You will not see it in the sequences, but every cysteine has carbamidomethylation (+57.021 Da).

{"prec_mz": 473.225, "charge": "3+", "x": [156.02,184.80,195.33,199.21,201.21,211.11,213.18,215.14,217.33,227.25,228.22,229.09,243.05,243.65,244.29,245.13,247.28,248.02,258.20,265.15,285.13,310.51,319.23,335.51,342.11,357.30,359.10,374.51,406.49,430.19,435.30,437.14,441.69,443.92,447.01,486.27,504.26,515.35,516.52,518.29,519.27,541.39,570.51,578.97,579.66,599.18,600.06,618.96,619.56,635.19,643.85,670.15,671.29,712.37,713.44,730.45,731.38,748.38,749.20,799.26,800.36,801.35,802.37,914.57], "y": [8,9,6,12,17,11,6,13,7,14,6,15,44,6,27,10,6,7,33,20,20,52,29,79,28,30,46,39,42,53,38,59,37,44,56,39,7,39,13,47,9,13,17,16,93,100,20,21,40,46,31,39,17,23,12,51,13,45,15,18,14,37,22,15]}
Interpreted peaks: 156.02 is y1 +H, 319.23 is y2 +Y, 447.01 is y3 +Q, 518.29 is y4 +A, 748.38 is y6 +ET, 374.51 is y6^2+, 243.05 is b2 +IE, 243.65 is b4^2+ +DQ, 599.18 is b5 +L, 670.15 is b6 +A, 335.51 is b6^2+, 799.26 is b7 +E, 541.39 is b10-H2O^2+, 215.14 is a2, 486.27 is b4 or b9^2+, 519.27 is y4 isotope, 600.06 is b5 isotope, 671.29 is b6 isotope, 749.20 is y6 isotope
Assignment: IEDQLAETAQYH - high, 99%
Mods: none
Molecular formula: C61H92N16O23
Monoisotopic mass: 1416.6521 Da
Matched intensity: 35%
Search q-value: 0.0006
Taxon: Bacillus subtilis
Observed mass: 1416.653 Da

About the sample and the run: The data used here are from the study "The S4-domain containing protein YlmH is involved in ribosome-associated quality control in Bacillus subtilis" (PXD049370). organism=Bacillus subtilis subsp. subtilis str. 168. The sample: strain: 168; material: cells; medium: LB; extract: anti-FLAG affinity pull-down, in-gel tryptic digest. Peptides were generated by digestion with trypsin. Acquired on Q Exactive Plus. Expect fragment mass errors of up to 0.5 m/z.